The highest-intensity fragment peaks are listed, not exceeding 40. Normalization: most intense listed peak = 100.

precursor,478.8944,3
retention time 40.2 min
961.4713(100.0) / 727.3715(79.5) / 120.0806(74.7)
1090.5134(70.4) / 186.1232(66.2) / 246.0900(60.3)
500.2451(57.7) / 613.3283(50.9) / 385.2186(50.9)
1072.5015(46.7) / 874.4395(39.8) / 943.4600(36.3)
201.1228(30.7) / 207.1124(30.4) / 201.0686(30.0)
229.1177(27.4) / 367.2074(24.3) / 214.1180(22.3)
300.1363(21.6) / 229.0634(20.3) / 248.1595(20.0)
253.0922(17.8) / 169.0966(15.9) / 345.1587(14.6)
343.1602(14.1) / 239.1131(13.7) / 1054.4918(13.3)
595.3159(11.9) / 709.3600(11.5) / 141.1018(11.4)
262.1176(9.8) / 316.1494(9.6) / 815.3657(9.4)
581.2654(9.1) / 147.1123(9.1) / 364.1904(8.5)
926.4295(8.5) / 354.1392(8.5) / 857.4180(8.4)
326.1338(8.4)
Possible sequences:
#1 MNVESFNLDHTK 99%
Molecular formula: C61H95N17O21S | Calculated mass: 1433.6609 Da | Precursor mass error: +0.3 ppm | Intensity explained: 87% | Cleavages seen: 10 of 11
Assigned peaks: 147.1123 (y1), 248.1595 (y2), 385.2186 (y3), 500.2451 (y4), 613.3283 (y5), 727.3715 (y6), 364.1904 (y6^2), 874.4395 (y7), 961.4713 (y8), 1090.5134 (y9), 246.0900 (b2), 345.1587 (b3), 367.2074 (y3-H2O), 595.3159 (y5-H2O), 709.3600 (y6-H2O), 857.4180 (y7-NH3), 943.4600 (y8-H2O), 1072.5015 (y9-H2O), 229.0634 (b2-NH3), 186.1232 (internal-NV-CO), 201.1228 (internal-VE-CO), 214.1180 (internal-NV), 229.1177 (internal-VE), 239.1131 (internal-HT), 253.0922 (internal-DH), 262.1176 (internal-FN), 316.1494 (internal-VES), 343.1602 (internal-NVE), 354.1392 (internal-DHT), 120.0806 (F immonium)

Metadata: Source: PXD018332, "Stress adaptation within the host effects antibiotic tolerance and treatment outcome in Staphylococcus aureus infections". The material is from Staphylococcus aureus. The sample: extract: insoluble protein fraction, trypsin digest. Digestion: trypsin. Instrument = Q Exactive.